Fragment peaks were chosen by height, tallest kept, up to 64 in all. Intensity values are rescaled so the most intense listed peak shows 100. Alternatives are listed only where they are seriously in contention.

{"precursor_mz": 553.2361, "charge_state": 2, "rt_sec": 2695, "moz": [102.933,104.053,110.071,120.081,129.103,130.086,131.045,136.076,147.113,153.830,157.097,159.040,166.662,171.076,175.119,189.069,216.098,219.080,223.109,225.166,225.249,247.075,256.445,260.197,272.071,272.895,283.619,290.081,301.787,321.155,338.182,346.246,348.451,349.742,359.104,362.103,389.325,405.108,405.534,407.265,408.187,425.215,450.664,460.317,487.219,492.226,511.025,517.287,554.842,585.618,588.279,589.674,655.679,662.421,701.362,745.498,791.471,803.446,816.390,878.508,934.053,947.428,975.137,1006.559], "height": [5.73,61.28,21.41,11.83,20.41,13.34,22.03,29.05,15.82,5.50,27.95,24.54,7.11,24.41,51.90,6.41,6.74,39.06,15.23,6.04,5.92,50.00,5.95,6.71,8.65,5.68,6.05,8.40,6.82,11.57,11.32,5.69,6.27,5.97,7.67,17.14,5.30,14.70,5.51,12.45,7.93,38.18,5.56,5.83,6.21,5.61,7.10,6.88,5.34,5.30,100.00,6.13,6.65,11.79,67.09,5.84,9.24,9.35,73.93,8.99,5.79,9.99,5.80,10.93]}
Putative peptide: [Carbamyl]-DMDLYSYR
Assignment confidence: near certain
Modified residues: carbamylation on the N-terminus
Formula: C47H68N12O17S
Calculated monoisotopic mass: 1104.4546 Da
Precursor error: +2.7 ppm
Explained intensity: 60%
Taxon: Homo sapiens
Neutral mass: 1104.458 Da
Order not shown by the fragments: none
Marked peaks: 104.053 = imm(M); 131.045 = a1; 136.076 = imm(Y); 159.040 = b1; 175.119 = y1; 219.080 = internal MD-28; 247.075 = internal MD; 272.071 = b2-18; 290.081 = b2; 321.155 = y2-17; 338.182 = y2; 405.108 = b3; 408.187 = y3-17; 425.215 = y3; 588.279 = y4; 701.362 = y5; 816.390 = y6; 947.428 = y7

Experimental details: The sample analysed here came from Homo sapiens. Recorded for this sample: clinical group: histologically normal; time: adult; material: kidney; extract: basic reversed-phase peptide fractionation; method: basic reversed-phase fractionation, LTQ Orbitrap Velos; fraction: 19. The sample was digested using trypsin. Fragmentation = HCD.